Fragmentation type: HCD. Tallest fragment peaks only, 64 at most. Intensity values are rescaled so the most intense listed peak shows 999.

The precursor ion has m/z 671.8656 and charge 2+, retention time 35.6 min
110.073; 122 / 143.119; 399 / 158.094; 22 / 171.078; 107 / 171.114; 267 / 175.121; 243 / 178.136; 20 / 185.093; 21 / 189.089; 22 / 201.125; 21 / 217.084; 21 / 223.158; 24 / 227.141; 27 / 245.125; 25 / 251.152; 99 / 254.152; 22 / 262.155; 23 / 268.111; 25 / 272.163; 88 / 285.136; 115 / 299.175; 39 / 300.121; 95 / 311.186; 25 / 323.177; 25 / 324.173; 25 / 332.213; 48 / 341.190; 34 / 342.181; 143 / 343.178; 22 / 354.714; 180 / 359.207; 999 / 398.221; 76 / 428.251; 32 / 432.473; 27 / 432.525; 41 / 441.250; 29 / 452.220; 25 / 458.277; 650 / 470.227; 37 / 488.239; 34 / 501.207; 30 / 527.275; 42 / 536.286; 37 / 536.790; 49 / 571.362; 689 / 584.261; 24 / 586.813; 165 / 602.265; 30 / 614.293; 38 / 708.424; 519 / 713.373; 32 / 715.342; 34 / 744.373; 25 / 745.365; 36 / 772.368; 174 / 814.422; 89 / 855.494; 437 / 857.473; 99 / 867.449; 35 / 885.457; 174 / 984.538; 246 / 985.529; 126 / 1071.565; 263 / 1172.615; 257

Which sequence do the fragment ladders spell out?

The precursor sits at m/z 671.8656 with charge 2+, so the neutral mass is 1341.717 Da.

y series, C-terminal end first, starting from the mass of water plus a proton (19.018):
y1 175.121: +156.103 = R
y2 262.155: +87.034 = S
y3 359.207: +97.052 = P
y4 458.277: +99.070 = V
y5 571.362: +113.085 = L/I
y6 708.424: +137.062 = H
y7 855.494: +147.070 = F
y8 984.538: +129.044 = E
y9 1071.565: +87.027 = S
y10 1172.615: +101.050 = T
From the end of the y ladder to the whole peptide (MH+): 170.11 = a gap, perhaps A + V, or G + L/I

Take a proton (1.007) as the start and read the b series from the N-terminus:
b2 171.114: +170.107 = a gap, perhaps A + V, or G + L/I
b3 272.163: +101.049 = T
b5 488.239: +216.076 = a gap, perhaps D + T, or E + S
b7 772.368: +284.129 = a gap, perhaps F + H
b8 885.457: +113.089 = L/I

Result: (170.107 Da)TSEFHLVPSR, incomplete where a mass is shown. Read L as L or I.

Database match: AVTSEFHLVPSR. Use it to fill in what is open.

170.107: AV, 170.106 by calculation
Whole peptide: calculated 1341.704 Da, measured 1341.717.

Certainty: 99%
Peak assignments:
* 359.21 = y3
* 571.36 = y5
* 458.28 = y4
* 708.42 = y6
* 855.49 = y7
* 143.12 = a2
* 171.11 = b2
* 1071.57 = y9
* 1172.62 = y10
* 984.54 = y8
* 175.12 = y1
* 354.71 = y6^2
* 885.46 = b8
* 772.37 = b7
* 586.81 = y10^2
* 342.18 = y3-NH3
* 110.07 = imm. H
* 285.14 = int(FH)
* 171.08 = int(TS-H2O)
* 251.15 = int(HL)
* 272.16 = b3
* 398.22 = int(FHL)
* 536.79 = y9^2 isotope
* 527.28 = y9-H2O^2
* 470.23 = b5-H2O
* 536.29 = y9^2
* 867.45 = b8-H2O
* 341.19 = b4-H2O
* 488.24 = b5
* 428.25 = y7^2
* 441.25 = y4-NH3
* 744.37 = a7
* 245.13 = y2-NH3
* 223.16 = int(HL-CO)
* 262.16 = y2
* 158.09 = y1-NH3
* 189.09 = int(TS)
* 254.15 = b3-H2O
* 217.08 = int(SE)
* 201.13 = int(VT)
* 185.09 = int(PS)